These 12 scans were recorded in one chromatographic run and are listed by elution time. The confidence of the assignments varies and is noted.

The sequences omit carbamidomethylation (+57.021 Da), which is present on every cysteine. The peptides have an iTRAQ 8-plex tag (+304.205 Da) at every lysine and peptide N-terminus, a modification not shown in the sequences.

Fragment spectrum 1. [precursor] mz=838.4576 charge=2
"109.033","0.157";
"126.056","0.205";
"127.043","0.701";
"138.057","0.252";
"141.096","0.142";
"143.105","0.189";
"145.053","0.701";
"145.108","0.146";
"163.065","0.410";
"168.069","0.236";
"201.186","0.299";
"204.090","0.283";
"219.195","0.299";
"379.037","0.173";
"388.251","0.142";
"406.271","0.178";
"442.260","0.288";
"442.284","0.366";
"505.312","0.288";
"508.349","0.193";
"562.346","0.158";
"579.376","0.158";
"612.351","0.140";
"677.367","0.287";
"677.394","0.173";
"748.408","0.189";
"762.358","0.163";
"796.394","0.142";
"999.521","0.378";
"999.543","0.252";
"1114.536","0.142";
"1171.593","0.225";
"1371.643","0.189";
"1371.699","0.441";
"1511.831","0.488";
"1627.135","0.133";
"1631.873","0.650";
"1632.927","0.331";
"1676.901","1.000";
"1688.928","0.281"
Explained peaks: 508.349 is y2 +GK, 579.376 is y3 +A, 999.543 is y7, 1171.593 is y9 +GN[Deamidated], 562.346 is b3 +TVG, 677.367 is b4 +N[Deamidated], 748.408 is b5 +A
Rank 1: TVGN[Deamidated]AGYEAGK
Probability correct: 75%

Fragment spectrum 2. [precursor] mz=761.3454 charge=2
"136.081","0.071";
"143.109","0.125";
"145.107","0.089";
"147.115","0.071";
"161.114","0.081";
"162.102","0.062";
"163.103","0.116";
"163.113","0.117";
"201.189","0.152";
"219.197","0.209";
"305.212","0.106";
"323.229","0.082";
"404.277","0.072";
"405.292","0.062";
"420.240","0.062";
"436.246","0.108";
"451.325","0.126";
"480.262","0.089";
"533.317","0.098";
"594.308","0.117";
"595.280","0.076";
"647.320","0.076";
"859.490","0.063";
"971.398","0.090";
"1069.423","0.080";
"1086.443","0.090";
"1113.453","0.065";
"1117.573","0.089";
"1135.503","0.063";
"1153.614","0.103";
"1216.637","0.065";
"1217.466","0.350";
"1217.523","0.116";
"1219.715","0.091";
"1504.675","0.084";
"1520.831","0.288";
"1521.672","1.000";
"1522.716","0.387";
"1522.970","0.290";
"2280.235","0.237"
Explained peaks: 480.262 is y4, 595.280 is y5 +N[Deamidated], 1086.443 is y9, 436.246 is b1 +M, 1069.423 is y9-NH3, 305.212 is cleaved tag
Rank 1: MNFDDN[Deamidated]AAYR
Probability correct: 40%

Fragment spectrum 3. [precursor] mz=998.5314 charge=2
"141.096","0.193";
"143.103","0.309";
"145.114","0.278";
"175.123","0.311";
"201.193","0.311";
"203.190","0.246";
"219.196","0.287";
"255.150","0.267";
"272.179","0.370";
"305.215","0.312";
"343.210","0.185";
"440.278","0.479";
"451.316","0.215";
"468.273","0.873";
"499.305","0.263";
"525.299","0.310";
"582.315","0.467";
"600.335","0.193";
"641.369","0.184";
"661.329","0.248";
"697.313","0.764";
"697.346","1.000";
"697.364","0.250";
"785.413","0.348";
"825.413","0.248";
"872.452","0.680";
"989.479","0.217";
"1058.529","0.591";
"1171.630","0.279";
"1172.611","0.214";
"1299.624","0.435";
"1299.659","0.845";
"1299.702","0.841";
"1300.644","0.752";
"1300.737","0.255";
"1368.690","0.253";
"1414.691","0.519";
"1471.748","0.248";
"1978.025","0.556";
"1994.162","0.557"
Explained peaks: 343.210 is y3 +APR, 499.305 is y5 +GV, 641.369 is y7 +AA, 785.413 is y9 +GS, 872.452 is y10 +S, 1058.529 is y11 +W, 1171.630 is y12 +L, 1299.659 is y13 +Q, 1414.691 is y14 +N[Deamidated], 1471.748 is y15 +G, 468.273 is b1 +Y, 525.299 is b2 +G, 582.315 is b3 +G, 697.346 is b4 +N[Deamidated], 825.413 is b5 +Q, 255.150 is y2-NH3, 440.278 is a1
Rank 1: YGGN[Deamidated]QLWSGSAAGVAPR
Probability correct: 90%
Formula: C81[13C]7H134N25[15N]O27
Explained intensity: 48%
Order not fixed by the main ion series: G9-S10, G13-V14, A15-R17

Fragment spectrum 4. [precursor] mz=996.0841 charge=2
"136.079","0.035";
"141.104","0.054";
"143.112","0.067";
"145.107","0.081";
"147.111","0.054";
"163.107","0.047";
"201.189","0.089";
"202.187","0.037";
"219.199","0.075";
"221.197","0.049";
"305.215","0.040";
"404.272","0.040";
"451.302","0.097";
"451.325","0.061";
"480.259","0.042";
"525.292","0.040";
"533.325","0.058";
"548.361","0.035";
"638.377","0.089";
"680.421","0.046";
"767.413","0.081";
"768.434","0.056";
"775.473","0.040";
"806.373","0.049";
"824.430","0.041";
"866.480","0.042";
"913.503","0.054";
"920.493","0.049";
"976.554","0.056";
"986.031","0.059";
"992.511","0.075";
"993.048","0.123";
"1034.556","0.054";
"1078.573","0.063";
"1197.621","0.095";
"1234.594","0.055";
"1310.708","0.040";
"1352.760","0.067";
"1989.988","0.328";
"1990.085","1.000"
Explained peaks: 451.325 is y1 +K, 680.421 is y3 +TQ, 1352.760 is y9, 525.292 is b2 +YG, 638.377 is b3 +I, 767.413 is b4 +E, 824.430 is b5 +G, 1034.556 is b7 +PI, 1197.621 is b8 +Y, 1310.708 is b9 +L, 136.079 is immonium Y
Rank 1: YGIEGPIYLTQK via the M+1 peak
Probability correct: 80%

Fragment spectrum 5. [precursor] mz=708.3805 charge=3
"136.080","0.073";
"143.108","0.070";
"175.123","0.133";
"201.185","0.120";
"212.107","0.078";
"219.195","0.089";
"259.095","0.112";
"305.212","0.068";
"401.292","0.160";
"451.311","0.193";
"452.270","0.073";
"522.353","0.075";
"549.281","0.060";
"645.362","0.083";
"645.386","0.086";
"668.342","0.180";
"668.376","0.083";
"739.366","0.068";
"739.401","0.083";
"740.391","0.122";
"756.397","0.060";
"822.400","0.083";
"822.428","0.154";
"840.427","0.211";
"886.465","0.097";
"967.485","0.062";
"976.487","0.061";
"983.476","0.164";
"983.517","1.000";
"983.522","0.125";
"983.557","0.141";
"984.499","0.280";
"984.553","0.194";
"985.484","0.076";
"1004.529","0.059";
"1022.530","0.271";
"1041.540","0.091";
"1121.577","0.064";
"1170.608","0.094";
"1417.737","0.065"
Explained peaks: 401.292 is y3 +LIR, 886.465 is y8, 983.522 is y9 +P, 452.270 is b1 +F, 668.342 is b3 +TD, 739.401 is b4 +A, 840.427 is b5 +T, 822.428 is b5-H2O, 1022.530 is b7-H2O, 305.212 is cleaved tag
Rank 1: FTDATISVPNQGADLIR via the M+1 peak
Probability correct: 35%
Lower-ranked matches: FTDATISVPNQ[Deamidated]GADLIR, 30%; FTDATISVPN[Deamidated]QGADLIR, 25%
The extra dalton could be deamidation or an isotope peak.

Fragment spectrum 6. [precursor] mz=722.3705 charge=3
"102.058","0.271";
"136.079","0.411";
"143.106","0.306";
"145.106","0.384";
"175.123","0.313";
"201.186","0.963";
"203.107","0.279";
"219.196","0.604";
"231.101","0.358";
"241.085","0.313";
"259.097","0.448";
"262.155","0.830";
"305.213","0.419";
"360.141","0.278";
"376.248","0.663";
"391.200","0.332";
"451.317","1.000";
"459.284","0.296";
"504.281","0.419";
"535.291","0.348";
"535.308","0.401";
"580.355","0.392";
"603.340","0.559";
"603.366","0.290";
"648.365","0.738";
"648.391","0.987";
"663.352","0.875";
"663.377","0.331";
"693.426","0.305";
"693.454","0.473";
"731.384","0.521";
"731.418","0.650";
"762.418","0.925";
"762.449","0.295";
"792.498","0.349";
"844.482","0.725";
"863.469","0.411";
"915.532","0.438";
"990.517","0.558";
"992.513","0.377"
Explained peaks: 262.155 is y2 +SR, 391.200 is y3 +E, 504.281 is y4 +I, 603.340 is y5 +V, 731.418 is y6 +Q, 844.482 is y7 +L, 915.532 is y8 +A, 376.248 is b1 +A, 663.352 is b4 +TEG, 762.418 is b5 +V, 863.469 is b6 +T, 992.513 is b7 +E, 459.284 is b2-H2O, 305.213 is cleaved tag
Rank 1: ATEGVTEEEALQVIESR
Probability correct: 99%
Formula: C84[13C]7H153N24[15N]O35
Explained intensity: 40%
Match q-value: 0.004
Protein's organism: Arachis hypogaea
Order not fixed by the main ion series: T2-G4, S16-R17

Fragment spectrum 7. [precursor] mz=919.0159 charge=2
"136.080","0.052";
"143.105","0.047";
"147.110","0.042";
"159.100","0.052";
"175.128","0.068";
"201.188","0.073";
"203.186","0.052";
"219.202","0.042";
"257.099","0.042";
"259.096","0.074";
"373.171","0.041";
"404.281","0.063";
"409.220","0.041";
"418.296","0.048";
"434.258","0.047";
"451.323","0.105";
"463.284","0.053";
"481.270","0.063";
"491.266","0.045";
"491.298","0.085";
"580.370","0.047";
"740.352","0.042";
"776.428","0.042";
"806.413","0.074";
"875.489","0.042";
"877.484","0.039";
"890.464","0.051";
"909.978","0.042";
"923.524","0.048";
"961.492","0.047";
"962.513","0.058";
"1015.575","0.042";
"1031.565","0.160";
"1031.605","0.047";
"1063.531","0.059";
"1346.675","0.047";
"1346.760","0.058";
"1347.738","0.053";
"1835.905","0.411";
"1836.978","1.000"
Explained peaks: 491.266 is y5, 875.489 is y9, 1031.565 is y11 +GV, 491.298 is b1 +W, 962.513 is b6, 1346.760 is b10
Rank 1: WSLN[Deamidated]GVTALVTGGTR
Probability correct: 45%

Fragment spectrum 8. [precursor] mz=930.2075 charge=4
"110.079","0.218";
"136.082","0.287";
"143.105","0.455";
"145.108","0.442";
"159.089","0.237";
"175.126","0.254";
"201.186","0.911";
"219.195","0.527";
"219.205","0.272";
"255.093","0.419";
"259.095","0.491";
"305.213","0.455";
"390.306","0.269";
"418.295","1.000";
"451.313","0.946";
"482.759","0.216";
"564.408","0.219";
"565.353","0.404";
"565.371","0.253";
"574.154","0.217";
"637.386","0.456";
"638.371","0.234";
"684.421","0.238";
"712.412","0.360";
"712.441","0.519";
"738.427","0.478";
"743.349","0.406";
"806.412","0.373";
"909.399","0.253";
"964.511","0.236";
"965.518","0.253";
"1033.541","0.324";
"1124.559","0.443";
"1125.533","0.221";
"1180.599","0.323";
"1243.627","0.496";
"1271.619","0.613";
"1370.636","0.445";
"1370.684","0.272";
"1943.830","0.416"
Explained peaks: 451.313 is y1 +K, 637.386 is y3 +GE, 738.427 is y4 +T, 418.295 is b1 +L, 565.371 is b2 +F, 712.441 is b3 +F, 964.511 is b5 +HD, 482.759 is b5(2+), 1124.559 is b6 +C, 1271.619 is b7 +F, 1370.684 is b8 +V, 743.349 is b9(2+) +N[Deamidated], 909.399 is b12(2+) +GCD, 1943.830 is b14-H2O, 390.306 is a1, 1243.627 is a7, 305.213 is cleaved tag, 965.518 is b5 13C
Rank 1: LFFHDCFVN[Deamidated]GCDGSILLDDTSNFTGEK
Probability correct: 90%
Formula: C150[13C]14H245N39[15N]2O53S2
Explained intensity: 50%
Order not fixed by the main ion series: H4-D5, G10-D12, G13-F23, G25-E26

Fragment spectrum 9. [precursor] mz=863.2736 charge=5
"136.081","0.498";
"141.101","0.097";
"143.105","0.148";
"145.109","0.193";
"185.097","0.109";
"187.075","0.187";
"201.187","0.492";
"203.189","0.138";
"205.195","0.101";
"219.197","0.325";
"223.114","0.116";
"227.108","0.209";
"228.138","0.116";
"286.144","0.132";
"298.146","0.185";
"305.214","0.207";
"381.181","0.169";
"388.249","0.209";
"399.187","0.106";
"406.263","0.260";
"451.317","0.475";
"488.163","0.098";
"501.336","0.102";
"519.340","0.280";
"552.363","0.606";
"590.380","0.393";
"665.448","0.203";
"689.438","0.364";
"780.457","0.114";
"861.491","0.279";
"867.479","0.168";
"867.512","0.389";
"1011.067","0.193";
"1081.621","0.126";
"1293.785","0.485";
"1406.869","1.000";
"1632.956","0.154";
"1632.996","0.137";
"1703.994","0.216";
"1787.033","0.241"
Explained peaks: 451.317 is y1 +K, 552.363 is y2 +T, 665.448 is y3 +L, 780.457 is y4 +D, 867.512 is y5 +S, 1081.621 is y7 +TI, 406.263 is b1 +T, 519.340 is b2 +I, 590.380 is b3 +A, 689.438 is b4 +V, 861.491 is b6 +GD, 1293.785 is b7 +K, 1406.869 is b8 +L, 1632.996 is b10 +PE, 1703.994 is b11 +A, 501.336 is b2-H2O, 1787.033 is b12-H2O, 1011.067 is b14-H2O(2+), 399.187 is PEAT internal
Rank 1: TIAVGDKLPEATFSYLDDAGEVQTTTISDLTK
Probability correct: 90%
Formula: C170[13C]21H311N44[15N]3O64
Explained intensity: 60%
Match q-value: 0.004
Order not fixed by the main ion series: G5-D6, P9-E10, T12-T25, T26-I27

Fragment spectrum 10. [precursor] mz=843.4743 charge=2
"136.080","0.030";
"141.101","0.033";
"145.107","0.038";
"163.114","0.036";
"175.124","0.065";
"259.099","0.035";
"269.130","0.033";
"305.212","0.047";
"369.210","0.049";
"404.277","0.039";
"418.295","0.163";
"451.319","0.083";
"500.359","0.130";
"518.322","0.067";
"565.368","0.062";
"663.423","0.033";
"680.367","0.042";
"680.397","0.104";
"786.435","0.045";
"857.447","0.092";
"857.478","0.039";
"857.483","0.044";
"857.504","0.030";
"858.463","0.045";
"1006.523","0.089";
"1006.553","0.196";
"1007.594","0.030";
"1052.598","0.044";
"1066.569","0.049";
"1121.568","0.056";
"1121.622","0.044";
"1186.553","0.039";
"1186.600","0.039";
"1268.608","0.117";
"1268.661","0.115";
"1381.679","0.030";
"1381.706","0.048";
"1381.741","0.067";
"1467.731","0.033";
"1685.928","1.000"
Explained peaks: 500.359 is y4, 1006.553 is y8, 1268.661 is y10 +FN[Deamidated], 418.295 is b1 +I, 565.368 is b2 +F, 680.397 is b3 +N[Deamidated], 1186.600 is b7, 1381.741 is b9-NH3, 305.212 is cleaved tag
Rank 1: IFN[Deamidated]YVEDVLIR
Probability correct: 55%

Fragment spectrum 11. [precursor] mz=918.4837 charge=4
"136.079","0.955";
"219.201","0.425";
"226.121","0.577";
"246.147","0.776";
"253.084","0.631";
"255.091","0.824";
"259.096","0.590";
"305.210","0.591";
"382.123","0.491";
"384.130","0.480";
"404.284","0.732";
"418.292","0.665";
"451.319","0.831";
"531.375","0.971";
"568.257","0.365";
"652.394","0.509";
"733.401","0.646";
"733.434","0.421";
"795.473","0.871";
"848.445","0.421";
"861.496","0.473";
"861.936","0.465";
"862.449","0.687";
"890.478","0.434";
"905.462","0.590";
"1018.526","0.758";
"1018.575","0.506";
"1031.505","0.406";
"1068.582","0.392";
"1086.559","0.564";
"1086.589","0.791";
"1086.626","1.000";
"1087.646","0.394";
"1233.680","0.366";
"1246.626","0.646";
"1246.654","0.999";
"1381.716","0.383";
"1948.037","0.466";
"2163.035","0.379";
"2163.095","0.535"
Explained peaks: 652.394 is y6, 890.478 is y8 +TH, 1086.626 is y10 +PV, 1233.680 is y11 +F, 861.936 is y16(2+), 1948.037 is y18 +PQ, 2163.095 is y21 +TGG, 848.445 is b4, 905.462 is b5 +G, 1246.654 is b8 +LVE, 568.257 is PQPGGM internal, 305.210 is cleaved tag
Rank 1: WEIN[Deamidated]GLVEYVTGGPQPGGMFFPVTHGIHAVR
Probability correct: 30%

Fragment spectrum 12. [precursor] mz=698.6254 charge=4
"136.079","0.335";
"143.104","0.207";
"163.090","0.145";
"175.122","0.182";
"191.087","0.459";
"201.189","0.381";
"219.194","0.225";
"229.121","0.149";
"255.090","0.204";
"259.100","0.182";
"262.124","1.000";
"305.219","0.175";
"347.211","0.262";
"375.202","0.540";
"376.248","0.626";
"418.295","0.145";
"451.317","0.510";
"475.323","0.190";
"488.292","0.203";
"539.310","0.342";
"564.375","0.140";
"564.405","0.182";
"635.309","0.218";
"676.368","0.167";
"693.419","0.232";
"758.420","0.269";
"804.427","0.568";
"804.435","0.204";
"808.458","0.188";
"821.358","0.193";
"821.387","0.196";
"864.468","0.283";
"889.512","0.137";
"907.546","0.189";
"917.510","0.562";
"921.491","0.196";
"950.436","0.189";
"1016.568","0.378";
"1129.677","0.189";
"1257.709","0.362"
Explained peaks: 175.122 is y1 +R, 635.309 is y5, 821.387 is y7 +GE, 950.436 is y8 +E, 376.248 is b1 +A, 539.310 is b2 +Y, 676.368 is b3 +H, 804.427 is b4 +Q, 917.510 is b5 +I, 1016.568 is b6 +V, 1129.677 is b7 +L, 1257.709 is b8 +Q, 889.512 is a5
Rank 1: AYHQIVLQILDQLEGEMISER via the M+2 peak
Probability correct: 85%
Lower-ranked matches: AYHQIVLQILDQ[Deamidated]LEGEMISER via the M+1 peak, 10%
The extra dalton could be deamidation or an isotope peak.
Formula: C116[13C]7H201N32[15N]O38S
Explained intensity: 36%
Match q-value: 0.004
Order not fixed by the main ion series: I9-L13, G15-E16, M17-E20

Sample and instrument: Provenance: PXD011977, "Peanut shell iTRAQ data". The sample analysed here came from Arachis hypogaea. Sample conditions: run type: fraction series; material: shell; extract: high-pH reversed-phase peptide fraction; itraq channels: mixed treatment conditions. Proteins were cut into peptides with trypsin. Recorded on TripleTOF 5600.